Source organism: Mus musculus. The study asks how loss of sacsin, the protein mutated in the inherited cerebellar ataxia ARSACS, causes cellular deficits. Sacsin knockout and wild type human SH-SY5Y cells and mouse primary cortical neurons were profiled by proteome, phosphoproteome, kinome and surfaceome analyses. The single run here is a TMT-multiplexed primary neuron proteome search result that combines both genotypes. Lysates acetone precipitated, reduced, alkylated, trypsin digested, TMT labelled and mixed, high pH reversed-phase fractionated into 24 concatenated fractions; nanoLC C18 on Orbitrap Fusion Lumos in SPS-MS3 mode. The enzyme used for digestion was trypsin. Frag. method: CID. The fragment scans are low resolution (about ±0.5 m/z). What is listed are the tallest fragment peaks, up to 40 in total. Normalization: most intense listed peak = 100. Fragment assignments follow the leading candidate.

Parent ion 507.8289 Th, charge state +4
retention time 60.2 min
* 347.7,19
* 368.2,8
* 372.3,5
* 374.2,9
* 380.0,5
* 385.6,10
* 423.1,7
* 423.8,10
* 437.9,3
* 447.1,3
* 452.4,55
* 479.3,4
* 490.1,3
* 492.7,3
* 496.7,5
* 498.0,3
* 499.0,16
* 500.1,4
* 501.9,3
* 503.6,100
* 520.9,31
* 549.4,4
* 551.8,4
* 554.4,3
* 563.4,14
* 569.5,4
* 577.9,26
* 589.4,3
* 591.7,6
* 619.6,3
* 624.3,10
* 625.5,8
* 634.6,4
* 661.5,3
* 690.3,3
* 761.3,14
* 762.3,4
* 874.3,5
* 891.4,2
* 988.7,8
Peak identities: 423.8 = y_3++, 452.4 = y_4++, 520.9 = y_5++, 577.9 = y_6++, 385.6 = y_6+++, 589.4 = b_3, 690.3 = b_4, 761.3 = b_5, 874.3 = b_6, 437.9 = b_6++, 988.7 = b_7, 563.4 = b_8++, 591.7 = b_9++, 503.6 = precursor-H2O++++, 762.3 = b_5 iso1
Best candidate: [TMT6plex]-VLFTALNHGLK[TMT6plex]K[TMT6plex]
Confidence in the match: 99%
Modified residues: a TMT 6/10/11-plex tag on the N-terminus, a TMT 6/10/11-plex tag on K11 and a TMT 6/10/11-plex tag on K12; Molecular formula: C87[13C]12H165N20[15N]3O21; Calculated monoisotopic mass: 2027.2864 Da; Mass error: +0.0 ppm; Share of listed intensity explained: 67%; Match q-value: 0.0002; Protein match: Sphingomyelin phosphodiesterase (Smpd1, Q04519); Protein's organism: Mus musculus; Measured neutral mass: 2027.286 Da; Residues whose order the peaks leave open: V1-F3, L10-K12